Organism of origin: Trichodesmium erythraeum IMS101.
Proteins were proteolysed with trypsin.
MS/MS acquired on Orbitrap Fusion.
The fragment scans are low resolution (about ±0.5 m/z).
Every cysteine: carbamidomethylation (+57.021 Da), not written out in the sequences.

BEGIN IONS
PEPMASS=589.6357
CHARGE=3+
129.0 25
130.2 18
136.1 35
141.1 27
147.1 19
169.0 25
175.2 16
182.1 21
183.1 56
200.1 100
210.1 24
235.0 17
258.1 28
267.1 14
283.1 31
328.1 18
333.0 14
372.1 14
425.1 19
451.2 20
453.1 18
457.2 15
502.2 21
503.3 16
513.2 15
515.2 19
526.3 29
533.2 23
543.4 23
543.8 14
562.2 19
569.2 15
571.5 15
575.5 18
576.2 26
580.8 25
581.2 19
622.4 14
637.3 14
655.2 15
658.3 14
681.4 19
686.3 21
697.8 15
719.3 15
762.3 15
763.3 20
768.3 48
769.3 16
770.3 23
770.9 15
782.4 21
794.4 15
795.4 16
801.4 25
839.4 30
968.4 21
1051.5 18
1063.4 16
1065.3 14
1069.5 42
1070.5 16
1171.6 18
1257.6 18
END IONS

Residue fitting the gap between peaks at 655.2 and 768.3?
The difference is 113.1, which corresponds to leucine or isoleucine (L/I), residue mass 113.1.

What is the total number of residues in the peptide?
16 residues in total.

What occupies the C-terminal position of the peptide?
Lysine [K].

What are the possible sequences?
QVPANSTTEALEHLEK (99%)

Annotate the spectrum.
{"y1": 147.1, "y4": 526.3, "y5": 655.2, "y5++": 328.1, "y6": 768.3, "y7": 839.4, "y8": 968.4, "y9": 1069.5, "y11": 1257.6, "y12++": 686.3, "y14++": 770.3, "y2-H2O": 258.1, "y5-H2O": 637.3, "y9-H2O": 1051.5, "b2-H2O": 210.1, "a2": 200.1, "y6 isotope": 769.3, "y9 isotope": 1070.5}